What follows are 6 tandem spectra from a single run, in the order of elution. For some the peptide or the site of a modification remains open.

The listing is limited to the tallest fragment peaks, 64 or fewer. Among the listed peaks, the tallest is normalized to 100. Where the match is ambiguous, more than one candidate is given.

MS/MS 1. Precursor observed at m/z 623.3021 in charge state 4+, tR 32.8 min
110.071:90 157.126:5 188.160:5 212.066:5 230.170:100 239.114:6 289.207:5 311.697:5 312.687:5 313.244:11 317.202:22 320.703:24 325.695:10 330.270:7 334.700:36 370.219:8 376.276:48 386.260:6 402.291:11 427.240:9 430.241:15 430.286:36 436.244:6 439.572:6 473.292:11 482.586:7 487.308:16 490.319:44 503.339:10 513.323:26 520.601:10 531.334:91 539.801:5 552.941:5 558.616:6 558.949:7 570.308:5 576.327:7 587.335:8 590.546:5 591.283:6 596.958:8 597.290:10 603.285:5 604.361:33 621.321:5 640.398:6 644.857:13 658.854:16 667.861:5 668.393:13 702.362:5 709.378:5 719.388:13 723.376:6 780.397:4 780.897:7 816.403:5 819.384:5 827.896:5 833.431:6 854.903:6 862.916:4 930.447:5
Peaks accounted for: {"immonium H": 110.071, "cleaved tag": 230.170, "int. TH": 239.114, "a1": 289.207, "b1": 317.202, "b4-H2O^2": 325.695, "b4^2": 334.700, "b5^2": 370.219, "y1": 376.276, "a2": 402.291, "b6^2": 427.240, "b2": 430.286, "y2-NH3": 473.292, "y2": 490.319, "a3": 503.339, "b3-H2O": 513.323, "b3": 531.334, "b8-H3PO4^2": 539.801, "y3-NH3": 587.335, "y3": 604.361, "a4": 640.398, "b10-H3PO4^2": 658.854, "b4": 668.393, "y4-NH3": 702.362, "y4": 719.388, "b11-H3PO4^2": 723.376, "b12-H3PO4^2": 780.397, "b12-H3PO4^2+i": 780.897, "y5-NH3": 816.403, "y5": 833.431, "y13-H3PO4^2": 862.916, "y6-NH3": 930.447}
Candidate: (tmt)-SLTHANS(ph)RTHENNDNNK(tmt)
Posterior probability: 0.80
Close rivals: (tmt)-SLTHANSRT(ph)HENNDNNK(tmt) [0.15]
The fragments leave the site open.
Measured neutral mass: 2489.179 Da

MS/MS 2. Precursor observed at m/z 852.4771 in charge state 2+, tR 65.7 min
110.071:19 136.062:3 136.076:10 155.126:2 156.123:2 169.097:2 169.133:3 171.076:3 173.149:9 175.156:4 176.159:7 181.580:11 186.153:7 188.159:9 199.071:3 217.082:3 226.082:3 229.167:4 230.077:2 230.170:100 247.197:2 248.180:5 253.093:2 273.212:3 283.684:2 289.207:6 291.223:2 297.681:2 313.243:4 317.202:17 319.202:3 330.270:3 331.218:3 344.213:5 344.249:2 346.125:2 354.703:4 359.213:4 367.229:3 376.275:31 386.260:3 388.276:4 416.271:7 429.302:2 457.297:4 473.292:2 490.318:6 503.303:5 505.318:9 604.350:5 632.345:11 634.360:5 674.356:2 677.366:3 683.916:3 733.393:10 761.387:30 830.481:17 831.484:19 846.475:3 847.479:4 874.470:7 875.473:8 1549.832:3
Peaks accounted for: {"cleaved tag": 230.170, "a1": 289.207, "b1": 317.202, "int. SEE": 346.125, "y1": 376.275, "a2": 388.276, "b2": 416.271, "b3": 503.303, "y2": 505.318, "a4": 604.350, "b4": 632.345, "y3": 634.360, "a5": 733.393, "b5": 761.387, "y5": 830.481, "a6": 846.475, "b6": 874.470}
Candidate: (tmt)-SVSEEIPVEEK(tmt)
Posterior probability: 0.99
Modified residues: a TMT 6/10/11-plex tag on the N-terminus and a TMT 6/10/11-plex tag on K11; Bond coverage: 9 of 10; Measured neutral mass: 1702.940 Da; Residues the ladder does not order: P7-V8

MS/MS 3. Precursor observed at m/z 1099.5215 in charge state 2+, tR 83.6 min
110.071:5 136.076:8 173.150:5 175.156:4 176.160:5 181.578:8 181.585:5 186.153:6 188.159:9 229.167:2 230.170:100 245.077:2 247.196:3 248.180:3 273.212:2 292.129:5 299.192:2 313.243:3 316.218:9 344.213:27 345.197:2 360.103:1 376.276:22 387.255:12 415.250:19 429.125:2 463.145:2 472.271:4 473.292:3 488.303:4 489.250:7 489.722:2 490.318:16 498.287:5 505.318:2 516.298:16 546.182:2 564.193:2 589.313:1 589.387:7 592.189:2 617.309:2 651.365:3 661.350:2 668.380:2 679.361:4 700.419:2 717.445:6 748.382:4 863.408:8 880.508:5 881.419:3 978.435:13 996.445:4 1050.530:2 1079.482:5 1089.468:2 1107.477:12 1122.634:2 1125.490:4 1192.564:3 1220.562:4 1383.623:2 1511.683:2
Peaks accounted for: {"immonium Y": 136.076, "cleaved tag": 230.170, "int. DE": 245.077, "int. YQ": 292.129, "a1": 316.218, "b1": 344.213, "int. DDE": 360.103, "y1": 376.276, "a2": 387.255, "b2": 415.250, "y2-NH3": 473.292, "a3": 488.303, "y2": 490.318, "b3-H2O": 498.287, "b3": 516.298, "y3": 589.387, "a4": 651.365, "b4-H2O": 661.350, "b4": 679.361, "y4-NH3": 700.419, "y4": 717.445, "b5-H3PO4": 748.382, "b6-H3PO4": 863.408, "y5": 880.508, "b7-H3PO4": 978.435, "precursor-H3PO4^2": 1050.530, "b8-H3PO4": 1107.477, "y7": 1122.634, "b9-H3PO4": 1220.562, "b10-H3PO4": 1383.623, "b11-H3PO4": 1511.683}
Candidate: (tmt)-NATYS(ph)DDEIYQVNK(tmt)
Posterior probability: 0.99
Modified residues: a TMT 6/10/11-plex tag on the N-terminus, phosphorylation on S5 and a TMT 6/10/11-plex tag on K14; Bond coverage: 10 of 13; Measured neutral mass: 2197.028 Da; Residues the ladder does not order: S5-D7, E8-I9

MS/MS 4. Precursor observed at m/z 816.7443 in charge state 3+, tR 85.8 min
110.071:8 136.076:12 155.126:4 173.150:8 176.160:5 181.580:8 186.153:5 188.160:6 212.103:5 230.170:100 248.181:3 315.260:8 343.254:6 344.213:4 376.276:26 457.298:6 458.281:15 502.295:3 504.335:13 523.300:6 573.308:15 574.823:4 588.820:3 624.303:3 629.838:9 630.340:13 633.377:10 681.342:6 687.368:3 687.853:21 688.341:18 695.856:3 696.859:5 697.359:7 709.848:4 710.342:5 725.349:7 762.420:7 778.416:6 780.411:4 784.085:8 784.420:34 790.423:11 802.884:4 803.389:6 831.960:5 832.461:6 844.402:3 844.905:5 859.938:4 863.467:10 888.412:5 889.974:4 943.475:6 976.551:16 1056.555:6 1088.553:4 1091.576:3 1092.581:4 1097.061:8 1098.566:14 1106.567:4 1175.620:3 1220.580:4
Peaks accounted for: {"cleaved tag": 230.170, "a1": 315.260, "b1": 343.254, "y1": 376.276, "b2": 458.281, "y2": 504.335, "b5^2": 523.300, "b3": 573.308, "b6^2": 588.820, "b7-H3PO4^2": 630.340, "y3": 633.377, "b8-H3PO4^2": 687.853, "b4": 688.341, "y4": 762.420, "precursor-H3PO4^3": 784.085, "y10-H3PO4^2": 831.960, "y10-H3PO4^2+i": 832.461, "y5": 863.467, "y6": 976.551, "y7": 1091.576, "y7+i": 1092.581}
Candidate: (tmt)-IDDDK(tmt)MT(ph)DLTEEQK(tmt)
Posterior probability: 0.99
Modified residues: a TMT 6/10/11-plex tag on the N-terminus, a TMT 6/10/11-plex tag on K5, phosphorylation on T7 and a TMT 6/10/11-plex tag on K14; Bond coverage: 13 of 13; Measured neutral mass: 2447.211 Da; Residues the ladder does not order: none

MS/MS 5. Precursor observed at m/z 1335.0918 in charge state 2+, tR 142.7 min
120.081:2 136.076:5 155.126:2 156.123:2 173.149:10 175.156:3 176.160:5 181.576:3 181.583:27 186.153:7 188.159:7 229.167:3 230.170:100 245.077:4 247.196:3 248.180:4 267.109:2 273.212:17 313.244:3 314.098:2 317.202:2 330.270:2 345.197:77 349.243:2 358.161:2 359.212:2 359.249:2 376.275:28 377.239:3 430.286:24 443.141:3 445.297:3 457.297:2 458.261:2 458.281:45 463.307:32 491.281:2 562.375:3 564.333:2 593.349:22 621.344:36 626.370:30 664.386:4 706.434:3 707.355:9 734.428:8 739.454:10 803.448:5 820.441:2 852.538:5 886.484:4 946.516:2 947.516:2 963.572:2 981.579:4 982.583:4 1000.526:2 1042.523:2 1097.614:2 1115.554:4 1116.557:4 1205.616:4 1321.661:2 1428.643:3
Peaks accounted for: {"immonium Y": 136.076, "cleaved tag": 230.170, "int. ED": 245.077, "a1": 317.202, "b1": 345.197, "int. DEL": 358.161, "y1-NH3": 359.249, "y1": 376.275, "a2": 430.286, "y2-H2O": 445.297, "b2": 458.281, "y2": 463.307, "a3": 593.349, "b3": 621.344, "y3": 626.370, "a4": 706.434, "b4": 734.428, "y4": 739.454, "b5-H3PO4": 803.448, "y5": 852.538, "y6-H2O": 963.572, "y6": 981.579, "y6+i": 982.583}
Candidate: (tmt)-DLYLS(ph)M(ox)NDS(ph)EDELIYSK(tmt)
Posterior probability: 0.99
Modified residues: a TMT 6/10/11-plex tag on the N-terminus, phosphorylation on S5, oxidation on M6, phosphorylation on S9 and a TMT 6/10/11-plex tag on K17; Bond coverage: 10 of 16; Measured neutral mass: 2668.169 Da; Residues the ladder does not order: S5-D11

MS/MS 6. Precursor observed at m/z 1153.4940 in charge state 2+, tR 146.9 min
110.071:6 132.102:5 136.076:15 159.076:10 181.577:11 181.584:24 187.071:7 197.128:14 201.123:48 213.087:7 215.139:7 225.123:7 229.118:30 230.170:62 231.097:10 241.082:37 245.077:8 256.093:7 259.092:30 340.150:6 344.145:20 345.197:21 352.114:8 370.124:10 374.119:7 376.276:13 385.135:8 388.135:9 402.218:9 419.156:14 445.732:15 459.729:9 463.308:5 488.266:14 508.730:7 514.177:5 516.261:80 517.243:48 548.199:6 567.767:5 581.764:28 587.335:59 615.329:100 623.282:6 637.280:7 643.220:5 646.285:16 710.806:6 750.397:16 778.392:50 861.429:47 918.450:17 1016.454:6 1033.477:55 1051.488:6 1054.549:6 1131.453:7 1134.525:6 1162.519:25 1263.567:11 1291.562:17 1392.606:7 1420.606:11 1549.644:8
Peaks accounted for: {"y1": 132.102, "immonium Y": 136.076, "int. DA-CO": 159.076, "int. DA": 187.071, "int. ID-CO": 201.123, "int. ID": 229.118, "cleaved tag": 230.170, "int. EE-CO": 231.097, "int. EE-H2O": 241.082, "int. DE": 245.077, "int. EE": 259.092, "int. DID": 344.145, "b1": 345.197, "int. EEE-H2O": 370.124, "int. DEE": 374.119, "int. EEE": 388.135, "b2": 402.218, "a3": 488.266, "b3": 516.261, "a4": 587.335, "b4": 615.329, "a5": 750.397, "b5": 778.392, "b6-H3PO4": 861.429, "b7-H3PO4": 918.450, "b8-H3PO4": 1033.477, "b8": 1131.453, "b9-H3PO4": 1162.519, "b10-H3PO4": 1291.562, "b11-H3PO4": 1420.606, "b12-H3PO4": 1549.644}
Candidate: (tmt)-DGNVYT(ph)GDEEEEIDIDAI
Posterior probability: 0.99
Modified residues: a TMT 6/10/11-plex tag on the N-terminus and phosphorylation on T6; Bond coverage: 7 of 17; Measured neutral mass: 2304.973 Da; Residues the ladder does not order: T6-D8, E9-A17

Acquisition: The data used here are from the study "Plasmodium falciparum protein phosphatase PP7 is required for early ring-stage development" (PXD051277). In terms of species, the sample is from Plasmodium falciparum 3D7. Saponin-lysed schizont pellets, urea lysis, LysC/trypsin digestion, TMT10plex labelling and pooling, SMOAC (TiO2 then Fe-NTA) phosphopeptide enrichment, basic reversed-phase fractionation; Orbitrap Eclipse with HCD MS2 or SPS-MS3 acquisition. Sample details: strain: 3D7 DiCre PP7-HA:loxP; material: schizonts (saponin-lysed parasite pellet); medium: RPMI 1640 with Albumax II in human erythrocytes; extract: SMOAC phosphopeptide enrichment, basic reversed-phase fractionation; tmt channels: vehicle (DMSO) vs rapamycin-induced PP7 disruption, 5 each; fraction: fraction 4. Proteins were proteolysed with trypsin. Instrument = Orbitrap Eclipse; fragmentation = HCD.